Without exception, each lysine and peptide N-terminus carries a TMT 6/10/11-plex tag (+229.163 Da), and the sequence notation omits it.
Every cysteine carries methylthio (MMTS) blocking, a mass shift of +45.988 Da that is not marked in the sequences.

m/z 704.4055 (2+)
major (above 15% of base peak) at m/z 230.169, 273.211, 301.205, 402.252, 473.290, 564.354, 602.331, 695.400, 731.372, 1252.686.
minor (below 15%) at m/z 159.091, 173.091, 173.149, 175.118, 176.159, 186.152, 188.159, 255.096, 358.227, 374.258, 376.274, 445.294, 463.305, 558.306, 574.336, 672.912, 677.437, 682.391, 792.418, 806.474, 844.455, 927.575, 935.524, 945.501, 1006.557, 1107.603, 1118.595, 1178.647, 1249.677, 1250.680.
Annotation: 376.27 (y1) | 463.31 (y2) | 564.35 (y3) | 677.44 (y4) | 806.47 (y5) | 935.52 (y6) | 1006.56 (y7) | 1107.60 (y8) | 301.21 (b1) | 402.25 (b2) | 473.29 (b3) | 602.33 (b4) | 731.37 (b5) | 844.46 (b6) | 945.50 (b7) | 273.21 (a1) | 374.26 (a2) | 445.29 (a3) | 574.34 (a4) | 695.40 (p-H2O++) | 173.09 (int TA) | 230.17 (tag ion)
Candidate peptides:
- ATAEEITSK, 0.99
Calculated monoisotopic mass: 1406.8023 Da
Bonds covered: 8 of 8
Protein: 2,4-dienoyl-CoA reductase [(3E)-enoyl-CoA-producing], mitochondrial (Decr1, Q64591)
Protein's organism: Rattus norvegicus
Precursor neutral mass: 1406.796 Da

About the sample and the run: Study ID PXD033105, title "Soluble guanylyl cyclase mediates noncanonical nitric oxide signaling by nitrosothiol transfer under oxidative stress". Species listed for the study: Mus musculus and Rattus norvegicus. The digestion used trypsin. Acquired on Q Exactive HF.